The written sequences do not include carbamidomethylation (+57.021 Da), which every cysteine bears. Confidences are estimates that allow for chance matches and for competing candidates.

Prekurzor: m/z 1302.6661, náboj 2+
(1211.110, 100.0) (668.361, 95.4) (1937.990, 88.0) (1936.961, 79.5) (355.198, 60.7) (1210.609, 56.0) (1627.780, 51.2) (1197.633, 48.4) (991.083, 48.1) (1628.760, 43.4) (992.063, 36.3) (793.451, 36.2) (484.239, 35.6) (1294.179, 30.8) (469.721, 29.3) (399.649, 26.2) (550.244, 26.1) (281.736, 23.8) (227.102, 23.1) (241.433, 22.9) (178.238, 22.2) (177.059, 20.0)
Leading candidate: ALPEKEPLVSDNNPYSSFGATLVR, possible
Observed mass: 2603.318 Da
Fragment annotation: 355.198 = int(PEK), 484.239 = int(PEKE), 668.361 = b(6), 1197.633 = y(11), 1210.609 = y(22)^2, 1211.110 = y(22)^2 iso1, 1294.179 = precursor-17^2, 1627.780 = y(15), 1936.961 = y(18)

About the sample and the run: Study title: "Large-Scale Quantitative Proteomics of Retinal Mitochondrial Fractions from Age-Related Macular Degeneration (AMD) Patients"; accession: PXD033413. Organism: Homo sapiens. The sample: material: retinal pigment epithelium, organelle-enriched fraction; clinical group: early AMD (Minnesota Grading System stage 2). Protease: trypsin. Instrument: Orbitrap Fusion Lumos.